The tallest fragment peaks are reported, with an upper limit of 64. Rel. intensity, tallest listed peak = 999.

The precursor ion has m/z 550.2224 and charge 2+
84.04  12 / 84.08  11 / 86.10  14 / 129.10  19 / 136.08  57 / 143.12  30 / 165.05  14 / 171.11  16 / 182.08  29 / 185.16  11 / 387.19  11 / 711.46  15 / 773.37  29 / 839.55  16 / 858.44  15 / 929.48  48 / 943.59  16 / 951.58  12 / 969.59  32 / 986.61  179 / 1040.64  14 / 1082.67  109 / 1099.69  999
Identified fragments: 136.08 imm Y, 182.08 y1, 84.04 imm E-H2O
First choice: VTENECQNY - 0.60
Precursor neutral mass: 1098.430 Da

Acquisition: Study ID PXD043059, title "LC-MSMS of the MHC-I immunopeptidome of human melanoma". Taxon: Homo sapiens. The sample: extract: MHC class I immunoprecipitated peptides. Peptides analyzed as is, no protease digest. The spectra were recorded on orbitrap.